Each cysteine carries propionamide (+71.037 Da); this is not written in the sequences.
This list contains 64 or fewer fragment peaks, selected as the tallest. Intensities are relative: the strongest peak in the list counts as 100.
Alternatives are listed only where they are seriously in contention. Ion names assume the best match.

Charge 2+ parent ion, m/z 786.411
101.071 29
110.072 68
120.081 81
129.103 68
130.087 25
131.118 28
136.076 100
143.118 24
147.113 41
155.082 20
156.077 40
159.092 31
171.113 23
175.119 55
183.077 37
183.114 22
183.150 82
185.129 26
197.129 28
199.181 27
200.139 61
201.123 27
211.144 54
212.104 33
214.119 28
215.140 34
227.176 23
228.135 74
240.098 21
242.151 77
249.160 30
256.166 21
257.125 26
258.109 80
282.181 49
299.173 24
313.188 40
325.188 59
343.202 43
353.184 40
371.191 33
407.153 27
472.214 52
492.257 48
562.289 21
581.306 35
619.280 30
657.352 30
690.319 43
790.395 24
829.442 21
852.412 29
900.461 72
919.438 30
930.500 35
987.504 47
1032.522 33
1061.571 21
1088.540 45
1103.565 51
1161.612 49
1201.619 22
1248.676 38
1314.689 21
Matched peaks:
156.077 → y1 +H
257.125 → y2 +T
472.214 → y4 +TN
619.280 → y5 +F
690.319 → y6 +A
900.461 → y8 +PI
987.504 → y9 +S
1088.540 → y10 +T
1201.619 → y11 +L
1314.689 → y12 +L
258.109 → b3 +EAG
371.191 → b4 +L
183.077 → b2-18
240.098 → b3-18
353.184 → b4-18
242.151 → internal AGL
282.181 → internal PIA
110.072 → imm. H
120.081 → imm. F
Proposed peptide: EAGLLTSPIAFTNTH, almost certain, 99%
Mods: none
Chemical formula: C70H110N18O23
Bonds covered: 10 of 14
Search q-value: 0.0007
Specificity: one end was not made by the enzyme
Order not shown by the fragments: E1-G3, P8-I9, T12-N13

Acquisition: The protease used was trypsin. MS/MS acquired on Q Exactive.